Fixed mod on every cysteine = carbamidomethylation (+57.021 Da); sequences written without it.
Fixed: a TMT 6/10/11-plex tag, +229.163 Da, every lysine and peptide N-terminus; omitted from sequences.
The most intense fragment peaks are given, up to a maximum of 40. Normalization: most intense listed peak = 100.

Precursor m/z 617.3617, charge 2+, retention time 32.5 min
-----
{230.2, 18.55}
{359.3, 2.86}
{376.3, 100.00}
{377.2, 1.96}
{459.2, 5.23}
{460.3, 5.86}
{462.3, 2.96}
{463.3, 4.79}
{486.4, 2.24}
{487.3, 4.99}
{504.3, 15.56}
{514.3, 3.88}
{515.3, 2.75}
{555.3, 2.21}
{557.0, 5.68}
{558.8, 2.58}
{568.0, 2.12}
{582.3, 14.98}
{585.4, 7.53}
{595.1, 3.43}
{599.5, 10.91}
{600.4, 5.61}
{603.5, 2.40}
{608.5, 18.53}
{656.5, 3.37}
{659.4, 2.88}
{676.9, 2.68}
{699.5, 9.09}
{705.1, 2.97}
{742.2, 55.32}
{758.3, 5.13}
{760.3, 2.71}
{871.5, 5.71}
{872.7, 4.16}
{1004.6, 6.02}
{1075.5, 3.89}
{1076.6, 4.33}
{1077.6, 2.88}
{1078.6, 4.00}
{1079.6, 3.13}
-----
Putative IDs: {"PFGQVISTR": 0.85}
Mods: only the fixed ones | Error: +0.7 ppm | Cleavages seen: 4 of 8 | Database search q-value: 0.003 | Order not fixed by the main ion series: P1-F2, G3-Q4, S7-R9
Peak identities:
y_7+: 760.3
b_4+: 659.4
b_5+: 758.3
b_6+: 871.5
y_4-NH3+: 459.2
p-H2O++: 608.5

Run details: The analysed material came from Mus musculus. Sample conditions: material: liver; strain: Collaborative Cross inbred strains (mixed); mixed: 10 Collaborative Cross mice of both sexes plus pooled reference channel. The digestion used trypsin. Acquisition details: instrument Orbitrap Fusion Lumos, fragmentation CID. Fragments were measured at unit resolution, so match them within 0.5 m/z.